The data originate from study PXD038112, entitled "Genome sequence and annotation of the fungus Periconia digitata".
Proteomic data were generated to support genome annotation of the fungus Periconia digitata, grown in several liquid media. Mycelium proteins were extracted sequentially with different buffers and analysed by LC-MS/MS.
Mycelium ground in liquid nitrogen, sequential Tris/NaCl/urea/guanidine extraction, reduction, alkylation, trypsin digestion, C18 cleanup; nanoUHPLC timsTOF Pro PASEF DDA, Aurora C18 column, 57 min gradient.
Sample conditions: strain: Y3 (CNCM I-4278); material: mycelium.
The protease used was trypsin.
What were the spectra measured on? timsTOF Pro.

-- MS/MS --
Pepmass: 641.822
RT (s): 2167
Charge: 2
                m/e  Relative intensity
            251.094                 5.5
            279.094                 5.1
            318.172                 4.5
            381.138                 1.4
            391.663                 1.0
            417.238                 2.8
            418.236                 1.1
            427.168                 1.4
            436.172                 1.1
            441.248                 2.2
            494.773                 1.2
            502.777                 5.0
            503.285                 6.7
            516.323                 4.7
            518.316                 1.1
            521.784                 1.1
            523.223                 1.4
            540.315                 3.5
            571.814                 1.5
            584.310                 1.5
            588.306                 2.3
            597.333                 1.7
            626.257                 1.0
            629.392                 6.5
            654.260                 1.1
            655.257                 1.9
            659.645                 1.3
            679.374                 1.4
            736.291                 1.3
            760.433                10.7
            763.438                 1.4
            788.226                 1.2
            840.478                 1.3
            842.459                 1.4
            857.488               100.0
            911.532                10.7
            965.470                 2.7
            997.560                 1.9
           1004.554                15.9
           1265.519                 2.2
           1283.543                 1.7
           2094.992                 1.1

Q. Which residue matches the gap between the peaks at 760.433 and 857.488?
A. The gap amounts to 97.055; the matching residue is proline (P) at residue mass 97.053.

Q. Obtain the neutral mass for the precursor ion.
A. 1281.629 Da. Working: subtract the proton mass 1.00728 from the m/z, then multiply by 2.

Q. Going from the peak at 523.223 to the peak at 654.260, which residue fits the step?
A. The spacing of 131.037 matches methionine (M), whose residue mass is 131.040.

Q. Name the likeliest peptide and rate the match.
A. DYFPMIVVGNK, probability 0.99

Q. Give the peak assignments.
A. {"318.172": "y3", "417.238": "y4", "516.323": "y5", "629.392": "y6", "760.433": "y7", "857.488": "y8", "1004.554": "y9", "502.777": "y9^2", "584.310": "y10^2", "279.094": "b2", "523.223": "b4", "654.260": "b5", "965.470": "b8", "840.478": "y8-NH3", "626.257": "a5", "441.248": "int PMIV", "540.315": "int PMIVV", "597.333": "int PMIVVG"}

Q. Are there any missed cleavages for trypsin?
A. No site was missed.

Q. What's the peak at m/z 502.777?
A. Ion y9^2 is the peak at m/z 502.777: the last 9 residues (FPMIVVGNK), charge 2+.

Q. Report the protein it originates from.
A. Ras-domain-containing protein (PDIGIT_LOCUS15299, A0A9W4XX78), residues 112 to 122.

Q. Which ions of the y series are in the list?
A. y3, y4, y5, y6, y7, y8, y9 and y10.